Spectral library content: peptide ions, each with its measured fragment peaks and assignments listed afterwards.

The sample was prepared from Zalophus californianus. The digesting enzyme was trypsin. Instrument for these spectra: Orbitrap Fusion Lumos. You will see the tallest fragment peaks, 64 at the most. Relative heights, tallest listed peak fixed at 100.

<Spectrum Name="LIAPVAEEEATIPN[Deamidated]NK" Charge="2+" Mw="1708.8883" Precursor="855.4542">
<productMz>141.1027 147.1132 169.0978 169.1342 175.1196 197.1292 199.1814 201.0879 226.1203 227.1764 244.1310 261.1573 268.1671 272.1731 298.2142 327.1313 328.1163 330.1307 339.2048 341.1475 345.1422 376.1849 397.2102 413.1701 438.2019 455.2267 456.2142 459.1751 468.2479 472.2537 473.2381 526.2532 530.2117 542.2106 586.3231 597.2904 613.2492 627.2984 631.2600 637.2905 655.2966 687.3699 698.3384 706.8538 708.3202 726.3334 758.4084 797.3715 809.3694 827.3814 870.4752 880.4067 887.4540 922.4528 940.4636 993.4883 1016.4838 1068.5453 1069.5464 1145.5366 1215.5807 1216.5730 1315.6395 1412.6931</productMz>
<h>4 4 7 24 3 14 38 3 3 32 3 33 17 7 5 8 3 5 4 4 9 10 13 3 3 18 8 3 4 18 100 11 3 4 5 4 6 3 3 3 13 4 5 4 3 20 5 6 29 9 3 11 4 11 3 6 6 4 8 7 3 14 4 7</h>
<label>"internal AP-CO" "y1" "internal AP" "internal PV-CO" "" "internal PV" "a2" "internal AE" "" "b2" "y2-NH3" "y2" "internal APV" "" "b3" "internal PN[Deamidated]N" "" "internal AEE" "internal APVA" "" "" "y3" "internal PVAE" "" "" "y4-H2O" "y4-NH3" "internal AEEE" "" "" "y4" "internal PVAEE" "" "" "y5" "" "" "" "" "" "internal PVAEEE" "y6" "y13-NH3++" "y13++" "" "" "y7" "" "" "" "" "" "y8" "" "" "" "" "" "" "y10" "" "y11" "y12" "y13"</label>
</Spectrum>
Estimated confidence: 95%

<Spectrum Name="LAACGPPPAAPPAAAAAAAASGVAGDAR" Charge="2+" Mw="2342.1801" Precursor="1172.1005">
<productMz>175.1189 226.1183 244.1303 246.1564 266.1507 309.1928 315.1676 337.1880 339.2043 355.1460 357.2137 361.1843 363.2038 380.2315 400.1677 406.2468 408.2254 434.2413 442.2125 491.2627 492.2771 513.2458 539.2641 591.3171 594.2759 610.3048 611.3120 628.3432 645.3356 688.3329 732.3637 736.3505 747.8899 778.3963 791.4099 803.4023 849.4307 874.4460 905.4724 915.9808 916.4790 945.4802 964.5070 1016.5106 1023.4916 1087.5557 1158.5942 1181.5709 1229.6323 1238.5892 1249.6195 1325.6199 1397.7168 1438.7087 1476.7719 1477.7546 1494.7731 1537.7749 1565.8052 1638.8237 1733.8977 1752.8599 1823.9104 1830.9585</productMz>
<h>11 3 4 15 3 5 3 6 4 3 4 3 9 6 3 3 3 9 4 5 3 3 4 4 4 4 5 18 3 3 3 3 13 7 5 5 9 4 3 6 10 5 9 4 3 4 5 5 4 15 8 25 11 25 4 6 100 11 13 7 13 7 6 12</h>
<label>"y1" "internal SGV-H2O" "internal SGV" "y2" "internal PPA" "" "internal ASGV" "internal PPAA" "" "internal CGPP" "" "y3" "internal PPPA" "" "" "" "internal PPAAA" "internal PPPAA" "" "" "" "b6" "" "" "" "b7" "" "" "y7" "" "y8" "" "y18++" "b9" "" "y9" "b10" "y10" "" "y22++" "y22++ isotope" "y11" "y23++" "y12" "" "y13" "y14" "" "y15" "" "" "" "y17" "" "y18-H2O" "y18-NH3" "y18" "" "y19" "" "y21" "" "" "y22"</label>
</Spectrum>
Estimated confidence: 99%

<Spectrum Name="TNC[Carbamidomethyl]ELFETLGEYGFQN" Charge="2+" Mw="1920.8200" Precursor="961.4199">
<productMz>165.1020 175.1188 177.1019 187.0709 199.0710 205.0970 215.1388 216.0979 221.0916 226.0826 227.0660 243.1086 244.0926 261.1195 275.0807 276.1345 277.1193 285.1202 290.0810 300.1562 333.1563 350.1347 360.1567 368.1594 376.1292 385.1868 391.1615 397.1369 403.1653 404.1230 407.1559 408.1888 414.1618 451.1958 488.1463 496.2188 505.1710 517.2089 554.2369 573.2377 583.2222 590.2572 600.2469 601.2322 611.2515 618.2552 628.2741 682.2808 687.4155 732.3224 747.3127 748.3038 750.3421 765.3248 796.3314 814.3457 894.3725 977.4060 1073.5090 1137.5228 1186.6073 1250.6001 1285.6710 1349.6660</productMz>
<h>14 18 45 16 15 28 14 23 19 19 44 100 92 77 17 57 13 12 32 11 30 17 13 21 28 15 27 15 43 28 14 19 28 12 18 31 42 16 17 11 11 13 16 16 14 32 34 13 15 12 12 15 11 20 11 17 12 16 15 14 17 14 21 11</h>
<label>"" "" "" "" "b2-NH3" "" "" "b2" "" "" "" "y2-H2O" "y2-NH3" "y2" "" "" "" "" "" "internal LGE" "internal GFQ" "internal GEY" "" "internal YGF" "b3" "" "y3-NH3" "" "internal C[Carbamidomethyl]EL" "internal NC[Carbamidomethyl]E" "internal GEYG" "y3" "" "" "b4-NH3" "internal YGFQ" "b4" "internal NC[Carbamidomethyl]EL" "" "" "" "a5" "b5-H2O" "b5-NH3" "y5-NH3" "b5" "y5" "" "" "" "b6-H2O" "b6-NH3" "" "b6" "y7-H2O" "y7" "b7" "b8-H2O" "" "" "" "" "" ""</label>
</Spectrum>
Estimated confidence: 99%